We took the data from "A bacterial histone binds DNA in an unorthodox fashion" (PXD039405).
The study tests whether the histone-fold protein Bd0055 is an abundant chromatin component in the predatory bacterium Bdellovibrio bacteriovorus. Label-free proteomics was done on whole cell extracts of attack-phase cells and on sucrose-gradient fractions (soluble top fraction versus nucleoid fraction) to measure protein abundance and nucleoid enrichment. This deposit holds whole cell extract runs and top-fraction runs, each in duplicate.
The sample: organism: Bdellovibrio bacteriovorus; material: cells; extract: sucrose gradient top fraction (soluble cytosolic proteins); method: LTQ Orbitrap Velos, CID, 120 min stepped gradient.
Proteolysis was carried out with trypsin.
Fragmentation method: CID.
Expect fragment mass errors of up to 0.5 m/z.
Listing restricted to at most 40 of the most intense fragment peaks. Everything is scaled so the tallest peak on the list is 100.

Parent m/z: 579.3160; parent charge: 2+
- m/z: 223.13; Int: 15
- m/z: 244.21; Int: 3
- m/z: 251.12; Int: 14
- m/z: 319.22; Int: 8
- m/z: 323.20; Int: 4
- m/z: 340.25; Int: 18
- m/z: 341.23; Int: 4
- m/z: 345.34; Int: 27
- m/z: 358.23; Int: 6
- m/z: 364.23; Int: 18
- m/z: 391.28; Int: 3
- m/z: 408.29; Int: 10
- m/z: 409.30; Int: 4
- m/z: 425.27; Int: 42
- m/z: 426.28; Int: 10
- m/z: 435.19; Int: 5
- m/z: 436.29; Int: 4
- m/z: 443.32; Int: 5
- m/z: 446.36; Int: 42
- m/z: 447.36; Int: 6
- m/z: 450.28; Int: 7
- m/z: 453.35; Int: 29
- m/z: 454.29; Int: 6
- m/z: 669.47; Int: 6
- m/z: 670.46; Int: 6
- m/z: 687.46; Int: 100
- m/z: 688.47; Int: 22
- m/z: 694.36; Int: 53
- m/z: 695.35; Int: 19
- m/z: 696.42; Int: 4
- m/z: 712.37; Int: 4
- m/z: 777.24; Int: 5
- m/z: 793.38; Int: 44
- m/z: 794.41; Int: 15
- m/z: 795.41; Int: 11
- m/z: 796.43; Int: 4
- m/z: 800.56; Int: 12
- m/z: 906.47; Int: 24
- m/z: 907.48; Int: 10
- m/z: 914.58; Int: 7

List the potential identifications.
ENNIQLTGLR
Certainty: 0.99
Alternative assignments: none close

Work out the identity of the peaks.
ion	m/z
y3	345.34
y4	446.36
y6	687.46
y7	800.56
y8	914.58
b2	244.21
b3	358.23
b6	712.37
y6-H2O	669.47
b3-H2O	340.25
b4-H2O	453.35
b6-H2O	694.36
a4	443.32
y4 isotope	447.36
y6 isotope	688.47
b6-H2O isotope	695.35

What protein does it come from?
AMP-ligase (B9G79_03625, A0A1Z3N5G0, Bdellovibrio bacteriovorus), residues 526 to 535.

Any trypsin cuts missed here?
No missed sites.